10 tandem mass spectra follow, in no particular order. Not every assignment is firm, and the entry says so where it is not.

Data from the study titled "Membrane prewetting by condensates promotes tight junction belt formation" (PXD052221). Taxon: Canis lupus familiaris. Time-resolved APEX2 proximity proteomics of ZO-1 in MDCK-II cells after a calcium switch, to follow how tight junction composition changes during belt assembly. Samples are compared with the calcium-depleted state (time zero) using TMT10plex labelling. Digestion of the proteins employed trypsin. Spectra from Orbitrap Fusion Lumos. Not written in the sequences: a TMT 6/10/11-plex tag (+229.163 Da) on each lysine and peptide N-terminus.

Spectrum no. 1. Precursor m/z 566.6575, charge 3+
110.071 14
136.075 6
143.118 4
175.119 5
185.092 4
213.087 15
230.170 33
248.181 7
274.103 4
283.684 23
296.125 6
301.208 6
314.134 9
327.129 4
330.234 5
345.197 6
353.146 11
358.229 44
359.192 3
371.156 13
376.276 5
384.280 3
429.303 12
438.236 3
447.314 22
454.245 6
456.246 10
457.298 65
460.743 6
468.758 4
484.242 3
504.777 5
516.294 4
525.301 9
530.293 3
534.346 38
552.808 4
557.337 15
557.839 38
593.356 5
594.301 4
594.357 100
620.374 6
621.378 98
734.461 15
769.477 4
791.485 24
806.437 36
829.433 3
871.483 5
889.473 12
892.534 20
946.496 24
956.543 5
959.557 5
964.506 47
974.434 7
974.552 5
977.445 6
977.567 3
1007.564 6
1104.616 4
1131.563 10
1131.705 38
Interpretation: QVHPDTGISSKA
Confidence: firm, 99%
Modifications: only the fixed ones
Explained intensity: 71%
Peak identities:
447.314: y(2) +KA
534.346: y(3) +S
621.378: y(4) +S
734.461: y(5) +I
791.485: y(6) +G
892.534: y(7) +T
1007.564: y(8) +D
1104.616: y(9) +P
552.808: y(9)^2
358.229: b(1) +Q
457.298: b(2) +V
594.357: b(3) +H
806.437: b(5) +PD
454.245: b(6)^2 +T
964.506: b(7) +G
889.473: b(6)-H2O
946.496: b(7)-H2O
530.293: b(8)-H2O^2
330.234: a(1)
429.303: a(2)
185.092: internal PD-CO
213.087: internal PD
274.103: internal DTG
296.125: internal PDT-H2O
314.134: internal PDT
359.192: internal TGIS
371.156: internal PDTG
484.242: internal PDTGI
110.071: immonium H
230.170: tag ion

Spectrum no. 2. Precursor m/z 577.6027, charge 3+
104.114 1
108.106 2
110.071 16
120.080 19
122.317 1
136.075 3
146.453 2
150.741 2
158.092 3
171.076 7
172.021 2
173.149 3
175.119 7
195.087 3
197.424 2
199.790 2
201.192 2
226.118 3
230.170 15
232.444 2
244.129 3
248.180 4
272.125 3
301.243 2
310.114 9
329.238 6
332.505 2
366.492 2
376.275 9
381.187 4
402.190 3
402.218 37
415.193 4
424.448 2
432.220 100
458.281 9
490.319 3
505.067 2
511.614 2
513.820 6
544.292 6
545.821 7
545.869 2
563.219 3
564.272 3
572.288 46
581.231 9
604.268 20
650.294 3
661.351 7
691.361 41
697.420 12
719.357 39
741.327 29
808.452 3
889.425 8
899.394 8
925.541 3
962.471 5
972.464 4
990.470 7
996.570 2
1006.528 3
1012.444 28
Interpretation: GDP(+15.99)GFP(+15.99)GTHGDP(+15.99)GSR
Confidence: fair, 75%
Peak identities:
175.119: y(1) +R
432.220: y(4) +P(+15.99)GS
604.268: y(6) +GD
741.327: y(7) +H
899.394: y(9) +GT
1012.444: y(10) +P(+15.99)
402.218: b(2) +GD
572.288: b(4) +P(+15.99)G
719.357: b(5) +F
889.425: b(7) +P(+15.99)G
990.470: b(8) +T
564.272: b(9)^2 +H
650.294: b(11)^2 +GD
158.092: y(1)-NH3
415.193: y(4)-NH3
972.464: b(8)-H2O
544.292: a(4)
691.361: a(5)
171.076: internal P(+15.99)G
195.087: internal HG
272.125: internal P(+15.99)GT
310.114: internal HGD
581.231: internal P(+15.99)GTHGD
110.071: immonium H
120.080: immonium F
230.170: tag ion

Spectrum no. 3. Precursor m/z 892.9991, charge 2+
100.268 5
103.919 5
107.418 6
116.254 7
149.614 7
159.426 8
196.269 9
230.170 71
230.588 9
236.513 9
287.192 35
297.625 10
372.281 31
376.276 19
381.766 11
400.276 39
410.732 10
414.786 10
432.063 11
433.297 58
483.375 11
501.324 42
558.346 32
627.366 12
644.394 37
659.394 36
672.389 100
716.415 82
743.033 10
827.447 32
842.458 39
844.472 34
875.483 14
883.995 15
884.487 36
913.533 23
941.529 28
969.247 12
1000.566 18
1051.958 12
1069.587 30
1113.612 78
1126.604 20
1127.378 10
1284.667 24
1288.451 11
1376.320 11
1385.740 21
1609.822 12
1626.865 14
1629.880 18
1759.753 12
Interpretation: GLTGNP(+15.99)GVQGPEGK
Confidence: good, 90%
Modifications: oxidation on P6
Explained intensity: 76%
Species: Canis lupus
Peak identities:
376.276: y(1) +K
433.297: y(2) +G
659.394: y(4) +PE
716.415: y(5) +G
844.472: y(6) +Q
1000.566: y(8) +GV
1113.612: y(9) +P(+15.99)
1284.667: y(11) +GN
287.192: b(1) +G
400.276: b(2) +L
501.324: b(3) +T
558.346: b(4) +G
672.389: b(5) +N
842.458: b(7) +P(+15.99)G
941.529: b(8) +V
1069.587: b(9) +Q
1126.604: b(10) +G
827.447: y(6)-NH3
372.281: a(2)
644.394: a(5)
913.533: a(8)
883.995: precursor-H2O^2
884.487: precursor-NH3^2
230.170: tag ion

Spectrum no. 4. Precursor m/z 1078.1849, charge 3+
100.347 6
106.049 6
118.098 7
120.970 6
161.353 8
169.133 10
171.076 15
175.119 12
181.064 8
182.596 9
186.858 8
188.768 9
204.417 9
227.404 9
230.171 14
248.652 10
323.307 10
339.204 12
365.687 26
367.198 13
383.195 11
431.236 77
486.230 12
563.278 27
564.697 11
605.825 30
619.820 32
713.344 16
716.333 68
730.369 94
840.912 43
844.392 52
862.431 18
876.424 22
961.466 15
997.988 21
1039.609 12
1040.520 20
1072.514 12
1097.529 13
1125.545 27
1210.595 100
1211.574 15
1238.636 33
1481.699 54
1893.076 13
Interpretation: GDRGDP(+15.99)GPAGLP(+15.99)GSQGAP(+15.99)GTP(+15.99)GPVGAP(+15.99)GDAGQR
Confidence: speculative, 35%
Peak identities:
175.119: y(1) +R
431.236: y(4) +AGQ
716.333: y(7) +P(+15.99)GD
844.392: y(9) +GA
1040.520: y(11) +PV
1097.529: y(12) +G
1210.595: y(13) +P(+15.99)
1481.699: y(16) +P(+15.99)GT
730.369: b(5)
365.687: b(5)^2
1125.545: b(10)
563.278: b(10)^2
1238.636: b(11) +L
619.820: b(11)^2
840.912: b(16)^2
876.424: b(17)^2 +A
961.466: b(19)^2 +P(+15.99)G
713.344: b(5)-NH3
1072.514: precursor-NH3^3
171.076: internal P(+15.99)G
339.204: internal PAGL
367.198: internal P(+15.99)GPV
230.171: tag ion

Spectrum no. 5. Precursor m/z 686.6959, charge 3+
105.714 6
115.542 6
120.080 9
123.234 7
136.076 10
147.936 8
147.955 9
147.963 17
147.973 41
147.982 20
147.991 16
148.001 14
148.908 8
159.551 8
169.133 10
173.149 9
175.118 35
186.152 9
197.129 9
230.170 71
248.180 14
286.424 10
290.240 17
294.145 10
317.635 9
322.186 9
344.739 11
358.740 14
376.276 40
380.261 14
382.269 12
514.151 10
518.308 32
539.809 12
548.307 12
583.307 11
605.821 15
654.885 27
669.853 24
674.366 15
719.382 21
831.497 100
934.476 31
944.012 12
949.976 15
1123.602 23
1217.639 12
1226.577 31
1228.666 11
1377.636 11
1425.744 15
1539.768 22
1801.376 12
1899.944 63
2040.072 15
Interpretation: KEDYESQSNPVFR with an M+1 precursor
Confidence: firm, 99%
Modifications: only the fixed ones
Explained intensity: 43%
Species: Canis lupus
Peak identities:
175.118: y(1) +R
322.186: y(2) +F
518.308: y(4) +PV
719.382: y(6) +SN
934.476: y(8) +SQ
1226.577: y(10) +YE
358.740: b(2)^2 +KE
831.497: b(3) +D
1123.602: b(5) +YE
605.821: b(6)^2 +S
669.853: b(7)^2 +Q
1539.768: b(9) +SN
120.080: immonium F
136.076: immonium Y
230.170: tag ion

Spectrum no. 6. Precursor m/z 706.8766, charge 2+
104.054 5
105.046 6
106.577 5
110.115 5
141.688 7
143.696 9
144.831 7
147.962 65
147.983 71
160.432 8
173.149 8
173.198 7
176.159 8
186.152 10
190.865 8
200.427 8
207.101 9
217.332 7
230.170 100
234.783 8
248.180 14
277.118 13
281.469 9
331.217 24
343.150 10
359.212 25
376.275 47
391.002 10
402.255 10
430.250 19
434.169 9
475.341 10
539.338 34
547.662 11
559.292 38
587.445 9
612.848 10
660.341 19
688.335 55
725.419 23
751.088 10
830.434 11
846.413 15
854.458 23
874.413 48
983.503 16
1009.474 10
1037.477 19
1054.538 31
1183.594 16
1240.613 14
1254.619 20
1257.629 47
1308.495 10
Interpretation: EAEEWYK
Confidence: firm, 99%
Modifications: only the fixed ones
Explained intensity: 52%
Peak identities:
376.275: y(1) +K
539.338: y(2) +Y
725.419: y(3) +W
854.458: y(4) +E
983.503: y(5) +E
1054.538: y(6) +A
359.212: b(1) +E
430.250: b(2) +A
559.292: b(3) +E
688.335: b(4) +E
874.413: b(5) +W
1037.477: b(6) +Y
331.217: a(1)
402.255: a(2)
660.341: a(4)
846.413: a(5)
230.170: tag ion

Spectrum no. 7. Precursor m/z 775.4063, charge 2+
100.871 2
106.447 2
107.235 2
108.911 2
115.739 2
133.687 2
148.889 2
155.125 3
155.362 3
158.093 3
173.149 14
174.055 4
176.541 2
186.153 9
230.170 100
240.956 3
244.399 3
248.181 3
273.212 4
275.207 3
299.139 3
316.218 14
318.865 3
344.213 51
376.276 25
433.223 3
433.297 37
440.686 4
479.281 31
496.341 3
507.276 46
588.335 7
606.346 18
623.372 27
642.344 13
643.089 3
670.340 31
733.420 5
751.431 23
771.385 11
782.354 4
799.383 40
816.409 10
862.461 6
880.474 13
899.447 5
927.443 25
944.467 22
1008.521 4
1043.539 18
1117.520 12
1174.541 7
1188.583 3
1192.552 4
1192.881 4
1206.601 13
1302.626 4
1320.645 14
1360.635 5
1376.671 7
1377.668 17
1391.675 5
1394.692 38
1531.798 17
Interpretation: NYYEQW(+3.99)GK
Confidence: good, 90%
Modifications: oxidation to kynurenine on W6
Explained intensity: 70%
Species: Canis lupus
Peak identities:
376.276: y(1) +K
433.297: y(2) +G
623.372: y(3) +W(+3.99)
751.431: y(4) +Q
880.474: y(5) +E
1043.539: y(6) +Y
1206.601: y(7) +Y
344.213: b(1) +N
507.276: b(2) +Y
670.340: b(3) +Y
799.383: b(4) +E
927.443: b(5) +Q
1117.520: b(6) +W(+3.99)
1174.541: b(7) +G
606.346: y(3)-NH3
733.420: y(4)-H2O
862.461: y(5)-H2O
1188.583: y(7)-H2O
782.354: b(4)-NH3
316.218: a(1)
479.281: a(2)
642.344: a(3)
771.385: a(4)
899.447: a(5)
230.170: tag ion

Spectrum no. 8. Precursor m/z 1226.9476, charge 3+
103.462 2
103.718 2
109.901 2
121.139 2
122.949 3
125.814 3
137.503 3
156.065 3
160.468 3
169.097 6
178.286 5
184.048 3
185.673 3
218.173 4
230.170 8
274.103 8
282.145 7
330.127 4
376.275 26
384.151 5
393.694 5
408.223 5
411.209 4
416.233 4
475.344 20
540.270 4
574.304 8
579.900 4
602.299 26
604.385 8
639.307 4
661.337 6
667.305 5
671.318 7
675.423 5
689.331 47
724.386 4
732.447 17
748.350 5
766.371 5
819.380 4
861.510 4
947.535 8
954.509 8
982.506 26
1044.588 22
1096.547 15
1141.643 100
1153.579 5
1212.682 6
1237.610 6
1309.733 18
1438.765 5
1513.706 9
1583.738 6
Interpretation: GEGESPPVNGTEEAAGATGDAIEPAPPSQGAEVK with an M+1 precursor
Confidence: firm, 99%
Modifications: only the fixed ones
Explained intensity: 80%
Species: Canis lupus
Peak identities:
376.275: y(1) +K
475.344: y(2) +V
604.385: y(3) +E
675.423: y(4) +A
732.447: y(5) +G
947.535: y(7) +SQ
1044.588: y(8) +P
1141.643: y(9) +P
1212.682: y(10) +A
1309.733: y(11) +P
1438.765: y(12) +E
416.233: b(2) +GE
602.299: b(4) +GE
689.331: b(5) +S
982.506: b(8) +PPV
1096.547: b(9) +N
1153.579: b(10) +G
1583.738: b(14)
671.318: b(5)-H2O
574.304: a(4)
661.337: a(5)
954.509: a(8)
169.097: internal PA
274.103: internal GES
282.145: internal SPP
330.127: internal EEA
408.223: internal PPVN
230.170: tag ion

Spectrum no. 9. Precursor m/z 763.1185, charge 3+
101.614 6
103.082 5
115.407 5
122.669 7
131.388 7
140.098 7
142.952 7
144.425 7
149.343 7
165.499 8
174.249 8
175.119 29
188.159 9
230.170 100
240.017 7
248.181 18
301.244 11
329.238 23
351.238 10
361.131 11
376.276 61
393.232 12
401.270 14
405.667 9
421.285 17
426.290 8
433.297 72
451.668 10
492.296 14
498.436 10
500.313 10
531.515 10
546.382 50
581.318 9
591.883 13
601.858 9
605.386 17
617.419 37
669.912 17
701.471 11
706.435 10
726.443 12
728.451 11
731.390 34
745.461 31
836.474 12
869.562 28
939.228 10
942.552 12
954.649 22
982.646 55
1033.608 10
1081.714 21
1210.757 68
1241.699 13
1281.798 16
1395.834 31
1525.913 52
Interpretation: NKPAIVEAGGM(+15.99)QALGK
Confidence: firm, 99%
Modifications: oxidation on M11
Explained intensity: 55%
Species: Canis lupus
Peak identities:
376.276: y(1) +K
433.297: y(2) +G
546.382: y(3) +L
617.419: y(4) +A
701.471: b(2) +NK
351.238: b(2)^2
869.562: b(4) +PA
982.646: b(5) +I
1081.714: b(6) +V
1210.757: b(7) +E
1281.798: b(8) +A
669.912: b(9)^2 +G
1395.834: b(10) +G
728.451: y(5)-NH3
942.552: y(8)-CH4SO
1241.699: y(11)-CH4SO
954.649: a(5)
230.170: tag ion

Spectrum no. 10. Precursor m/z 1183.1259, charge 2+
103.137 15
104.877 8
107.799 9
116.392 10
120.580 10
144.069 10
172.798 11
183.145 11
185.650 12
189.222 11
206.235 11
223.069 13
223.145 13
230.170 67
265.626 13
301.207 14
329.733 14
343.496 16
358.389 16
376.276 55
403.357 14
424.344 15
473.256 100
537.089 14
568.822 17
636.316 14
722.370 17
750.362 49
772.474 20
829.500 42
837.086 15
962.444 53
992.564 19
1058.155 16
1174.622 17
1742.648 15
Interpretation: AGDYNPDLVQAYGPGLEK
Confidence: firm, 99%
Modifications: only the fixed ones
Explained intensity: 60%
Species: Canis lupus
Peak identities:
376.276: y(1) +K
772.474: y(5)
829.500: y(6) +G
992.564: y(7) +Y
301.207: b(1) +A
473.256: b(3) +GD
636.316: b(4) +Y
750.362: b(5) +N
962.444: b(7) +PD
722.370: a(5)
1174.622: precursor-NH3^2
230.170: tag ion